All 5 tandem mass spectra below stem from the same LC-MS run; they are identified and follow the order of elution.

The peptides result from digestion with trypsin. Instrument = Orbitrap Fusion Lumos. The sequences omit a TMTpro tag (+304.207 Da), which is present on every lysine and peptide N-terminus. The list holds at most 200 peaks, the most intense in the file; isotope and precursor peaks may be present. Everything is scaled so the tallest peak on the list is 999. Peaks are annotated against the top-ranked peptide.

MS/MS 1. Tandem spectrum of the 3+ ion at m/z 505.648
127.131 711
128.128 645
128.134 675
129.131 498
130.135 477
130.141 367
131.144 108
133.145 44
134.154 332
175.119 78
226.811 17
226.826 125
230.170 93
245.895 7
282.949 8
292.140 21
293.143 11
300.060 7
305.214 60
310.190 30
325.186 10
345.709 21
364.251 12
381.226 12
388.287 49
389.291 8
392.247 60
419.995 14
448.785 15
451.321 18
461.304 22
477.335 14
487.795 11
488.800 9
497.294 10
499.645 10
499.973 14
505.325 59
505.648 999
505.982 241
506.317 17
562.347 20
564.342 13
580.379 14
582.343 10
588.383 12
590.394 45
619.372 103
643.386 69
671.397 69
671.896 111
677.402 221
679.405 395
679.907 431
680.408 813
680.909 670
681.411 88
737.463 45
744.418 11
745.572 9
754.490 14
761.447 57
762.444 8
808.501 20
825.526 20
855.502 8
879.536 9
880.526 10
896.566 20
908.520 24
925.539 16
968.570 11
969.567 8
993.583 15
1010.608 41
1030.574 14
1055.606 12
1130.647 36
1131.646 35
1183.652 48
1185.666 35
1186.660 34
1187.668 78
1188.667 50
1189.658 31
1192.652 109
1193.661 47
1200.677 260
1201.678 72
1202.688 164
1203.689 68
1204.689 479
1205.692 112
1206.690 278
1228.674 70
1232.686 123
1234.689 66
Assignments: 127.131: tag reporter | 128.128: tag reporter | 128.134: tag reporter | 129.131: tag reporter | 130.135: tag reporter | 130.141: tag reporter | 131.144: tag reporter | 133.145: tag reporter | 134.154: tag reporter | 175.119: y1 | 305.214: intact tag | 364.251: a1 | 392.247: b1 | 448.785: y5++ | 477.335: a2 | 497.294: y6-NH3++ | 499.645: parent-H2O+++ | 499.973: parent-NH3+++ | 505.648: parent+++ | 505.982: parent+++ 13C | 506.317: parent+++ 13C2 | 562.347: y7++ | 590.394: y2-NH3 | 619.372: b3 | 737.463: y3-NH3 | 744.418: b5-NH3 | 754.490: y3 | 761.447: b5 | 762.444: b5 13C | 808.501: y4-NH3 | 825.526: y4 | 879.536: y5-NH3 | 880.526: a6 | 896.566: y5 | 908.520: b6 | 993.583: y6-NH3 | 1010.608: y6
Hits:
* SINAAFKR - 0.90
Mods: only the fixed ones
Formula: C56[13C]14H117N15[15N]4O17
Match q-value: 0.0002
Observed mass: 1513.922 Da

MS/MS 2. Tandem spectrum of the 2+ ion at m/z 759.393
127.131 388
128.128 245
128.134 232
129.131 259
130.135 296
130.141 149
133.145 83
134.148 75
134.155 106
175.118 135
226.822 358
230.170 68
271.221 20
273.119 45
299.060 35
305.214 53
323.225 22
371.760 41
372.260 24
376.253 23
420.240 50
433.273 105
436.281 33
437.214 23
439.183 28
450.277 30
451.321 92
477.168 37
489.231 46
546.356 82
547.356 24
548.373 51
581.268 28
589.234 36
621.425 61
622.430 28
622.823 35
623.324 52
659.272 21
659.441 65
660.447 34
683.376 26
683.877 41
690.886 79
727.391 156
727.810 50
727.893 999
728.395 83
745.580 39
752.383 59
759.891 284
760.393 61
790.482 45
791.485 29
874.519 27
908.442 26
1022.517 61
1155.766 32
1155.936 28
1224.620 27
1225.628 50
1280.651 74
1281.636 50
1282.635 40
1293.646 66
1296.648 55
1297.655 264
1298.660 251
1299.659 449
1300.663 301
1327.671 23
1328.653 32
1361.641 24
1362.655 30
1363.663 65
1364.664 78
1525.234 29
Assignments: 127.131: tag reporter | 128.128: tag reporter | 128.134: tag reporter | 129.131: tag reporter | 130.135: tag reporter | 130.141: tag reporter | 133.145: tag reporter | 134.148: tag reporter | 134.155: tag reporter | 175.118: y1 | 273.119: y2-NH3 | 305.214: intact tag | 433.273: b1 | 437.214: y3 | 546.356: b2 | 547.356: b2 13C | 581.268: y5 | 659.441: b3 | 660.447: b3 13C | 727.391: parent-CH4SO++ | 790.482: b4 | 791.485: b4 13C
Hits:
* QLLMM[Oxidation]SGFDR - 0.85
Mods: oxidation on M5
Formula: C59[13C]7H109N15[15N]2O19S2
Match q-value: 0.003
Observed mass: 1516.771 Da

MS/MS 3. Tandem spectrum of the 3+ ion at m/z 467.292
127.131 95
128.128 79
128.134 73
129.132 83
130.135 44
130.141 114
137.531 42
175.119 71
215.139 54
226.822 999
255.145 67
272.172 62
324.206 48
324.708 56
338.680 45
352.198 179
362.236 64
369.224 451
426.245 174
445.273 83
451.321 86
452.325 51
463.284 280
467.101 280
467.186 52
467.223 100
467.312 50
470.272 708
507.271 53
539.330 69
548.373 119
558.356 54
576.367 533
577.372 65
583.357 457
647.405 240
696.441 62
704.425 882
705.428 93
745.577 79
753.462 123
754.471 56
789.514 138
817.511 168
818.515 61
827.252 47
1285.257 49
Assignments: 127.131: tag reporter | 128.128: tag reporter | 128.134: tag reporter | 129.132: tag reporter | 130.135: tag reporter | 130.141: tag reporter | 175.119: y1 | 215.139: internal-TL | 255.145: y2-NH3 | 272.172: y2 | 352.198: y3-NH3 | 362.236: b1 | 369.224: y3 | 445.273: b2-H2O | 463.284: b2 | 470.272: y4 | 548.373: a3 | 558.356: b3-H2O | 576.367: b3 | 577.372: b3 13C | 583.357: y5 | 647.405: b4 | 696.441: y6 | 704.425: b5 | 705.428: b5 13C | 753.462: y7 | 754.471: y7 13C | 789.514: a6 | 817.511: b6 | 818.515: b6 13C
Hits:
* GTLAGLITPPR - 0.99
Mods: only the fixed ones
Formula: C57[13C]7H111N15[15N]2O17
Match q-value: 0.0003
Observed mass: 1398.854 Da

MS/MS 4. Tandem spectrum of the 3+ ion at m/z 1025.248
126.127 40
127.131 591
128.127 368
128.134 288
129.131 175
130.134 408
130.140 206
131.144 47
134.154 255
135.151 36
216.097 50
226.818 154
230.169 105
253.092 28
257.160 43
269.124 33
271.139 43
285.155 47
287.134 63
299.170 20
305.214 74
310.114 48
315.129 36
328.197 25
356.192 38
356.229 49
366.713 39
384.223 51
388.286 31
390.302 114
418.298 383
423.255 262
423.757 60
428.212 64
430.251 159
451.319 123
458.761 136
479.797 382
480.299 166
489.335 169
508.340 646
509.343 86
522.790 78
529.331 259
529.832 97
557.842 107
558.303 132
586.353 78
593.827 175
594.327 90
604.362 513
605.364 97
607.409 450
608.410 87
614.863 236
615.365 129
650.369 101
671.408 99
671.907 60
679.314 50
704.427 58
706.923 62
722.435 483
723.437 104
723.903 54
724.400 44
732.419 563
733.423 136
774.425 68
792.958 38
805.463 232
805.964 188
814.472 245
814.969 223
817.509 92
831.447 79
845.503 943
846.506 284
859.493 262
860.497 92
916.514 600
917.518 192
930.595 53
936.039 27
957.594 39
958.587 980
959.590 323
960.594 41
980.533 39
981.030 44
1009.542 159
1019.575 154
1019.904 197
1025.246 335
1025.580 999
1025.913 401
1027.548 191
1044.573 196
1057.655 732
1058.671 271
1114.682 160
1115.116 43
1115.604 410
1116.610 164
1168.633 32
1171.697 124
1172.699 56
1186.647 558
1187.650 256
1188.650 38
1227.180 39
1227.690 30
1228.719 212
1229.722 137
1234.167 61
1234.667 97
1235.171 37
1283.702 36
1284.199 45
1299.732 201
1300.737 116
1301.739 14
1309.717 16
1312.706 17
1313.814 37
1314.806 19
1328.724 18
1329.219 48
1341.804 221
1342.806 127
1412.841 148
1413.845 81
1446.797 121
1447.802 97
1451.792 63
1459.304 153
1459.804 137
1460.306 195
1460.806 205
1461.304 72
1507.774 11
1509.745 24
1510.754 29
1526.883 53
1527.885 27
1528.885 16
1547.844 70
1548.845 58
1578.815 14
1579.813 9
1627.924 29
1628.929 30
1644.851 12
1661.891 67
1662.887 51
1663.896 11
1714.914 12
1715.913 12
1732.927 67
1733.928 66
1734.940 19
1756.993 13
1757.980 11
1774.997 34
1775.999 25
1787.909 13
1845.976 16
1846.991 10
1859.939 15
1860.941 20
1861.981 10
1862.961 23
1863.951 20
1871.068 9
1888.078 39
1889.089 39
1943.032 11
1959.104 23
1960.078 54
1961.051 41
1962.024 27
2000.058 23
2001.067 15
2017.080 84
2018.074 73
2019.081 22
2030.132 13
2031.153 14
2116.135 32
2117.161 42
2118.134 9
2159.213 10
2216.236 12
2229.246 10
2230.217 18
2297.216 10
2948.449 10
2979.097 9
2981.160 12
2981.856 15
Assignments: 126.127: tag reporter | 127.131: tag reporter | 128.127: tag reporter | 128.134: tag reporter | 129.131: tag reporter | 130.134: tag reporter | 130.140: tag reporter | 131.144: tag reporter | 134.154: tag reporter | 135.151: tag reporter | 216.097: internal-NT | 253.092: internal-HD | 269.124: internal-ANT-H2O | 271.139: internal-AAQ | 285.155: internal-GGGI | 287.134: internal-ANT | 299.170: internal-IAN | 305.214: intact tag | 310.114: internal-GHD | 315.129: internal-ADQ | 356.192: internal-GIAN | 384.223: internal-IAAQ | 390.302: a1 | 418.298: b1 | 428.212: internal-ADQL | 430.251: y5++ | 451.319: y1 | 458.761: y6++ | 489.335: b2 | 508.340: y2 | 509.343: y2 13C | 522.790: y7++ | 558.303: y8++ | 586.353: b3-H2O | 593.827: y9++ | 594.327: y9++ 13C | 604.362: b3 | 605.364: b3 13C | 607.409: y3 | 608.410: y3 13C | 650.369: y10++ | 704.427: y4-H2O | 722.435: y4 | 723.437: y4 13C | 723.903: y11++ | 724.400: y11++ 13C | 732.419: b4 | 733.423: b4 13C | 774.425: y12++ | 817.509: a5 | 831.447: y13++ | 845.503: b5 | 846.506: b5 13C | 859.493: y5 | 860.497: y5 13C | 916.514: y6 | 917.518: y6 13C | 930.595: a6 | 958.587: b6 | 959.590: b6 13C | 960.594: b6 13C2 | 980.533: y17++ | 981.030: y17++ 13C | 1019.575: parent-NH3+++ | 1019.904: parent-NH3+++ 13C | 1025.246: parent+++ | 1025.580: parent+++ 13C | 1025.913: parent+++ 13C2 | 1027.548: y7-NH3 | 1044.573: y7 | 1057.655: b7 | 1114.682: b8 | 1115.116: y20++ | 1115.604: y8 | 1116.610: y8 13C | 1168.633: y9-H2O | 1171.697: b9 | 1172.699: b9 13C | 1186.647: y9 | 1187.650: y9 13C | 1188.650: y9 13C2 | 1227.180: y22-NH3++ | 1227.690: y22-NH3++ 13C | 1228.719: b10 | 1229.722: b10 13C | 1234.167: b22++ | 1234.667: b22++ 13C | 1235.171: b22++ 13C2 | 1283.702: b23++ | 1284.199: b23++ 13C | 1299.732: y10 | 1300.737: y10 13C | 1301.739: y10 13C2 | 1313.814: a11 | 1314.806: a11 13C | 1328.724: y24++ | 1329.219: y24++ 13C | 1341.804: b11 | 1342.806: b11 13C | 1412.841: b12 | 1413.845: b12 13C | 1446.797: y11 | 1447.802: y11 13C | 1526.883: b13 | 1527.885: b13 13C | 1528.885: b13 13C2 | 1547.844: y12 | 1548.845: y12 13C | 1627.924: b14 | 1628.929: b14 13C | 1644.851: y13-NH3 | 1661.891: y13 | 1662.887: y13 13C | 1663.896: y13 13C2 | 1714.914: y14-H2O | 1715.913: y14-H2O 13C | 1732.927: y14 | 1733.928: y14 13C | 1734.940: y14 13C2 | 1756.993: b15-H2O | 1774.997: b15 | 1775.999: b15 13C | 1871.068: b16-NH3 | 1888.078: b16 | 1889.089: b16 13C | 1943.032: y17-NH3 | 1959.104: b17 | 2000.058: y18-NH3 | 2001.067: y18-NH3 13C | 2017.080: y18 | 2018.074: y18 13C | 2019.081: y18 13C2 | 2116.135: y19
Hits:
* IADQLIVGGGIANTFIAAQGHDVGK - 0.99
Mods: only the fixed ones
Formula: C125[13C]14H227N33[15N]4O40
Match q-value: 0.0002
Observed mass: 3072.722 Da

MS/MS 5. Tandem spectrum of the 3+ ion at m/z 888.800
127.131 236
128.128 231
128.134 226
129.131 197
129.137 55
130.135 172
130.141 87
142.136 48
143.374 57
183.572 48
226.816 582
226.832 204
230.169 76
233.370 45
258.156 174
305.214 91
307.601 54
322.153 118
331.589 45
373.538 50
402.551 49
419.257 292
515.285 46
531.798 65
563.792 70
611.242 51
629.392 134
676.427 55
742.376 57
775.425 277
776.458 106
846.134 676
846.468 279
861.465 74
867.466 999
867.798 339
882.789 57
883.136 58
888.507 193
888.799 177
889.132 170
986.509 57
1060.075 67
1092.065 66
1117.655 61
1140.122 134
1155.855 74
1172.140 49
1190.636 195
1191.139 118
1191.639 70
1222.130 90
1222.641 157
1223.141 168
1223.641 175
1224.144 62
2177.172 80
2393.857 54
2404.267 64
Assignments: 127.131: tag reporter | 128.128: tag reporter | 128.134: tag reporter | 129.131: tag reporter | 129.137: tag reporter | 130.135: tag reporter | 130.141: tag reporter | 258.156: y2-CH4SO | 305.214: intact tag | 322.153: y2 | 419.257: b1 | 611.242: y5 | 629.392: b3 | 776.458: b4 | 867.466: parent-CH4SO+++ | 867.798: parent-CH4SO+++ 13C | 882.789: parent-H2O+++ | 888.799: parent+++ | 889.132: parent+++ 13C | 1117.655: b7
Hits:
* NPLFLLDEIDKM[Oxidation]SSDM[Oxidation]R - 0.90
Mods: oxidation on M12 and oxidation on M16
Formula: C103[13C]14H192N24[15N]4O37S2
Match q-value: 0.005
Observed mass: 2663.378 Da